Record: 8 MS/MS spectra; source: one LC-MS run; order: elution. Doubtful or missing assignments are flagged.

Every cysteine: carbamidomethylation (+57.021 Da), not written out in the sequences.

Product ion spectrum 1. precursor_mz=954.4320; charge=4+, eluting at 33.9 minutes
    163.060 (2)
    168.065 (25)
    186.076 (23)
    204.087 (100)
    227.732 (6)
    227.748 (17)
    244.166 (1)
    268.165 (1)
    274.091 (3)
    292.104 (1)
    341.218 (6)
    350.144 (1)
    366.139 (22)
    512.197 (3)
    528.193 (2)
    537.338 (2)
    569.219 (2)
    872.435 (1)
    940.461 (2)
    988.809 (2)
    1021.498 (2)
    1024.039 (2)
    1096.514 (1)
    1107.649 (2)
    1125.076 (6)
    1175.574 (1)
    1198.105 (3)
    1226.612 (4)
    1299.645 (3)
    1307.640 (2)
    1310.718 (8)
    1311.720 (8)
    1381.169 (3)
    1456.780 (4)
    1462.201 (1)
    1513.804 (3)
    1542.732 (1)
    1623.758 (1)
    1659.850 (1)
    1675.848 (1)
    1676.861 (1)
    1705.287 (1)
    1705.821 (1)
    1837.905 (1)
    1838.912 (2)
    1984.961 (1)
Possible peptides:
- VSVVNSTLAEAHWDPVPPK, glycosylated (about 1769 Da of glycan, composition uncertain) - probable
Fragment ions:
* 168.065 = oxonium HexNAc-2H2O
* 186.076 = oxonium HexNAc-H2O
* 204.087 = oxonium HexNAc
* 244.166 = y2
* 268.165 = b3-H2O
* 341.218 = y3
* 366.139 = oxonium HexHexNAc
* 512.197 = oxonium HexHexNAcFuc
* 528.193 = oxonium Hex2HexNAc
* 537.338 = y5
* 872.435 = y16-NH3^2
* 1125.076 = Y1^2
* 1175.574 = y10
* 1198.105 = Y1+Fuc^2
* 1226.612 = Y2^2
* 1299.645 = Y2+Fuc^2
* 1307.640 = Y3^2
* 1705.821 = b16

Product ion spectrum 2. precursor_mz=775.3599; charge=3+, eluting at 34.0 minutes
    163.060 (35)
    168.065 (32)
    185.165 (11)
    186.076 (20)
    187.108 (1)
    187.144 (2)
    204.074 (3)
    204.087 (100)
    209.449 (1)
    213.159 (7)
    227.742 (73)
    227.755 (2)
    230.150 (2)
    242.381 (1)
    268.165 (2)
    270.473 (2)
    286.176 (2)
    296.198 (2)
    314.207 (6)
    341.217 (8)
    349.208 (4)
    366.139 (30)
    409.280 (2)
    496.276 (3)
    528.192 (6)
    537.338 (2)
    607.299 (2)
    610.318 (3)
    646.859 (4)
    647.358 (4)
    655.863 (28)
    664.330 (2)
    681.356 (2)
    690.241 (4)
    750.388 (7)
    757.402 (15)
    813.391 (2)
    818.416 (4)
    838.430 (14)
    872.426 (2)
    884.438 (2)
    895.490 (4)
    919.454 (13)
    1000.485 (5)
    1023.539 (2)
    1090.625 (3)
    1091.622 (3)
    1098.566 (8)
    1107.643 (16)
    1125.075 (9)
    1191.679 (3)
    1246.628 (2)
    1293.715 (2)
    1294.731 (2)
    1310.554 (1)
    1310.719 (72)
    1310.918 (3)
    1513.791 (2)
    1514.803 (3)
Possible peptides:
- VLTLAN(+1216.42)FTTK - probable
Molecular formula: C97H162N14O50
Theoretical neutral mass: 2323.0564 Da
Precursor error: +0.6 ppm
Fragment ions:
* 168.065 = oxonium HexNAc-2H2O
* 185.165 = a2
* 186.076 = oxonium HexNAc-H2O
* 204.087 = oxonium HexNAc
* 213.159 = b2
* 230.150 = y2-H2O
* 268.165 = int TLA-H2O
* 286.176 = int TLA
* 296.198 = b3-H2O
* 314.207 = b3
* 349.208 = y3
* 366.139 = oxonium HexHexNAc
* 409.280 = b4-H2O
* 496.276 = y4
* 528.192 = oxonium Hex2HexNAc
* 610.318 = y5
* 655.863 = Y1^2
* 664.330 = y6-NH3
* 681.356 = y6
* 757.402 = Y2^2
* 838.430 = Y3^2
* 895.490 = y8
* 919.454 = Y4^2
* 1000.485 = Y5^2
* 1107.643 = Y0
* 1310.719 = Y1
* 1513.791 = Y2
* 1514.803 = Y2 M+1

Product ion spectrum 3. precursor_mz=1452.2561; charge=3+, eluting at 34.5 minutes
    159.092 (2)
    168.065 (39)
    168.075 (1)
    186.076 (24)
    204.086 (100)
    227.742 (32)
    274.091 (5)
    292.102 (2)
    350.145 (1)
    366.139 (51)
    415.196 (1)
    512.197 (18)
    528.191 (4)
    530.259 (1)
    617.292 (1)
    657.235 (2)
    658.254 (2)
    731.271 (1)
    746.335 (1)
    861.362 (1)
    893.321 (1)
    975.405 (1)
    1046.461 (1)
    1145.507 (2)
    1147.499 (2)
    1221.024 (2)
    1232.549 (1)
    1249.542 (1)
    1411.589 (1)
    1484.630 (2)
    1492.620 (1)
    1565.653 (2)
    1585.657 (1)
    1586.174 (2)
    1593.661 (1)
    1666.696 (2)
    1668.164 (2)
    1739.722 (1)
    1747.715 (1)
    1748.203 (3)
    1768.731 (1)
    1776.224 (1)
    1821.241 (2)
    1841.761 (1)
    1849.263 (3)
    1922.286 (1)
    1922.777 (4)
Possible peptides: unknown

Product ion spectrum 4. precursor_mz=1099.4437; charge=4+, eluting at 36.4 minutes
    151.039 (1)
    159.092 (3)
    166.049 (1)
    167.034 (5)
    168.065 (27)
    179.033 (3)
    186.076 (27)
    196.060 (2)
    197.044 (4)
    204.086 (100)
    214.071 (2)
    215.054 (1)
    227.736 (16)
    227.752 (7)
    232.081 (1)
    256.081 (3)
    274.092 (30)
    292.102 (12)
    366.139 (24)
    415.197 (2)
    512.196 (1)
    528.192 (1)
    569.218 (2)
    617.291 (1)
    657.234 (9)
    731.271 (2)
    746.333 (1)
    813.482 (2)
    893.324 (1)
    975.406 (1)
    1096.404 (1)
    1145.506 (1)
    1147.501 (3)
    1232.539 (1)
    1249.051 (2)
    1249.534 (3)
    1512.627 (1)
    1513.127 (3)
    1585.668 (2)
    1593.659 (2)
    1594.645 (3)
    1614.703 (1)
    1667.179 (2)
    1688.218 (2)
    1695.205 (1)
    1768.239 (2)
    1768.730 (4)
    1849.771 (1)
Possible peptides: no confident match

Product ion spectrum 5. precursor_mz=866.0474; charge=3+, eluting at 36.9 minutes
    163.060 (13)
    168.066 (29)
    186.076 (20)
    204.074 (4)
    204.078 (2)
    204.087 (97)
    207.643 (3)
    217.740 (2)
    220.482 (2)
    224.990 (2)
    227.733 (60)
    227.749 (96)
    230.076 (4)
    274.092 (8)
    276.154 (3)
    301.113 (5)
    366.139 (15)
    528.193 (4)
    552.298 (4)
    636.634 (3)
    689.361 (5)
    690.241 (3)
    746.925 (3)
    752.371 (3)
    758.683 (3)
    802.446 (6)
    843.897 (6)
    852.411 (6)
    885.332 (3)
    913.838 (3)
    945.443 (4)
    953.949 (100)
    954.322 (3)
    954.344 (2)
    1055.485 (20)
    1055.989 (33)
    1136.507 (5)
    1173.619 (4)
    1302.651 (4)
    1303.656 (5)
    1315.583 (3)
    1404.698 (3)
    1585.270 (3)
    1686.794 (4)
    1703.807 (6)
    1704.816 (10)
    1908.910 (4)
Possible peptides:
- DN(+892.32)ATEEEILHYLEK - probable
Molecular formula: C108H170N20O53
Theoretical neutral mass: 2595.1222 Da
Precursor error: -0.7 ppm
Fragment ions:
* 168.066 = oxonium HexNAc-2H2O
* 186.076 = oxonium HexNAc-H2O
* 204.087 = oxonium HexNAc
* 230.076 = b2
* 276.154 = y2
* 301.113 = b3
* 366.139 = oxonium HexHexNAc
* 528.193 = oxonium Hex2HexNAc
* 552.298 = y4
* 689.361 = y5
* 802.446 = y6
* 852.411 = Y0^2
* 885.332 = b8-NH3
* 953.949 = Y1^2
* 1055.485 = Y2^2
* 1055.989 = Y2^2 M+1
* 1136.507 = Y3^2
* 1173.619 = y9
* 1302.651 = y10
* 1303.656 = y10 M+1
* 1315.583 = b11
* 1703.807 = Y0
* 1704.816 = Y0 M+1

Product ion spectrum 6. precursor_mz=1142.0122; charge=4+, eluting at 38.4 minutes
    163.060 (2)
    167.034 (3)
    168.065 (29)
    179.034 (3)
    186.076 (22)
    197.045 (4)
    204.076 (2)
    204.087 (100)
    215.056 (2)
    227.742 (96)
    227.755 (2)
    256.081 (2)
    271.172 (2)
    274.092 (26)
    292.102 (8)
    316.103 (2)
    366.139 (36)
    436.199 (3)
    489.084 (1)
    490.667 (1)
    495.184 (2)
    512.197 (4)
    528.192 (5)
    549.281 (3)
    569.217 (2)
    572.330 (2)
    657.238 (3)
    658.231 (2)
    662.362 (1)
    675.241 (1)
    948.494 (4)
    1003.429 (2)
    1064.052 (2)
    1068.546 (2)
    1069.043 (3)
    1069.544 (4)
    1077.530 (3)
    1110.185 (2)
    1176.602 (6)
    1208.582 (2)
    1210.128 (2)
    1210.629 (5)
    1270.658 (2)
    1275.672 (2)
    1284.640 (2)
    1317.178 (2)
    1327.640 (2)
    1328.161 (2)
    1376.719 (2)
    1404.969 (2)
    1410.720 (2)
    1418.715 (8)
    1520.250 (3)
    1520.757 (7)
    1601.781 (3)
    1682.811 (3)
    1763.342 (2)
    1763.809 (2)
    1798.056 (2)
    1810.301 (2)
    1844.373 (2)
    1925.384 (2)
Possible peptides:
- GSQGQFPLTQNVTVVEGGTAILTCR carrying about 1931 Da of N-glycan of unsettled composition, taking the precursor as the M+1 isotope peak - probable
Fragment ions:
* 168.065 = oxonium HexNAc-2H2O
* 186.076 = oxonium HexNAc-H2O
* 204.087 = oxonium HexNAc
* 366.139 = oxonium HexHexNAc
* 436.199 = y3
* 512.197 = oxonium HexHexNAcFuc
* 528.192 = oxonium Hex2HexNAc
* 549.281 = y4
* 662.362 = y5
* 948.494 = y9
* 1077.530 = y10
* 1176.602 = y11
* 1275.672 = y12
* 1317.178 = Y0^2
* 1376.719 = y13
* 1418.715 = Y1^2
* 1520.250 = Y2^2
* 1520.757 = Y2^2 M+1
* 1763.342 = Y5^2

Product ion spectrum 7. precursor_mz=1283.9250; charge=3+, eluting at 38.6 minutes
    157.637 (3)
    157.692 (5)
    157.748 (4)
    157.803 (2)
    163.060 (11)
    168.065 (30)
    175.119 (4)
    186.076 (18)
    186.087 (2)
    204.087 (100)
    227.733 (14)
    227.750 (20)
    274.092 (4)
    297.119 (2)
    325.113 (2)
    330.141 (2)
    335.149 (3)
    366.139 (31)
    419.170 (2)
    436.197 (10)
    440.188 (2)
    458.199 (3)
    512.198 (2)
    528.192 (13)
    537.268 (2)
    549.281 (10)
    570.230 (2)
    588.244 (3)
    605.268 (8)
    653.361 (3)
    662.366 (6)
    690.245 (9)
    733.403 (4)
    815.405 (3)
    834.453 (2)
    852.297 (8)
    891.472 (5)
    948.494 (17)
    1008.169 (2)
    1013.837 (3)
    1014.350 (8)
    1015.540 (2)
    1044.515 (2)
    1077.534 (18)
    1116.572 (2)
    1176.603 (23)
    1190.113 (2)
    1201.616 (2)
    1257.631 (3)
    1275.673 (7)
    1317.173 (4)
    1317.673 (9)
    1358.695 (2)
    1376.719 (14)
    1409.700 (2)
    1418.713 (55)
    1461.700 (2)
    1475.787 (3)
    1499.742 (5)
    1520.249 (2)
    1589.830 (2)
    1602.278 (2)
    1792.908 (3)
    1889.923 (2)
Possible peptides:
- GSQGQFPLTQNVTVVEGGTAILTCR, glycosylated (about 1216 Da of glycan, composition uncertain) - probable
Fragment ions:
* 168.065 = oxonium HexNAc-2H2O
* 175.119 = y1
* 186.076 = oxonium HexNAc-H2O
* 186.087 = int QG
* 204.087 = oxonium HexNAc
* 330.141 = b4
* 335.149 = y2
* 366.139 = oxonium HexHexNAc
* 419.170 = y3-NH3
* 436.197 = y3
* 440.188 = b5-H2O
* 458.199 = b5
* 528.192 = oxonium Hex2HexNAc
* 549.281 = y4
* 588.244 = b6-NH3
* 605.268 = b6
* 653.361 = int PLTQNV
* 662.366 = y5
* 733.403 = y6
* 815.405 = b8
* 834.453 = y7
* 891.472 = y8
* 948.494 = y9
* 1013.837 = Y2^3
* 1044.515 = b10
* 1077.534 = y10
* 1176.603 = y11
* 1257.631 = b12
* 1275.673 = y12
* 1317.173 = Y0^2
* 1317.673 = Y0^2 M+1
* 1376.719 = y13
* 1418.713 = Y1^2
* 1475.787 = y14
* 1520.249 = Y2^2
* 1589.830 = y15

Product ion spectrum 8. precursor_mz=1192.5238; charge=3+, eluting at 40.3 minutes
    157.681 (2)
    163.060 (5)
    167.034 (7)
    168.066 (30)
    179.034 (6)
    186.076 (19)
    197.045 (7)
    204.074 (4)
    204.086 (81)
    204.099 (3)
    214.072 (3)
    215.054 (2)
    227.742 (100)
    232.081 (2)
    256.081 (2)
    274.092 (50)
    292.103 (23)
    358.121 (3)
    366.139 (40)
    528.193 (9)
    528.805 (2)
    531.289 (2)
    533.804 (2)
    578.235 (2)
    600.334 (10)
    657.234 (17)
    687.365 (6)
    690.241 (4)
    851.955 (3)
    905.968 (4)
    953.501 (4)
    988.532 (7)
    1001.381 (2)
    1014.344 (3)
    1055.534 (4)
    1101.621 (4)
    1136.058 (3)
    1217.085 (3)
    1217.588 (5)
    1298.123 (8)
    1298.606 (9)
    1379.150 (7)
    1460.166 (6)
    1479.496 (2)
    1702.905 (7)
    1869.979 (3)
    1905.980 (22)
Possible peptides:
- N(+1872.65)CTLLLSTLSPELGGK - probable
Molecular formula: C144H243N23O78S
Theoretical neutral mass: 3574.5476 Da
Precursor error: +0.6 ppm
Fragment ions:
* 168.066 = oxonium HexNAc-2H2O
* 186.076 = oxonium HexNAc-H2O
* 204.086 = oxonium HexNAc
* 274.092 = oxonium NeuAc-H2O
* 292.103 = oxonium NeuAc
* 358.121 = b3-H2O
* 366.139 = oxonium HexHexNAc
* 528.193 = oxonium Hex2HexNAc
* 600.334 = y6
* 657.234 = oxonium HexHexNAcNeuAc
* 687.365 = y7
* 851.955 = Y0^2
* 953.501 = Y1^2
* 988.532 = y10
* 1101.621 = y11
* 1136.058 = Y3^2
* 1217.085 = Y4^2
* 1217.588 = Y4^2 M+1
* 1298.123 = Y5^2
* 1702.905 = Y0
* 1905.980 = Y1

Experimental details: Proteins were subjected to digestion with trypsin. Fragment ions were generated by HCD.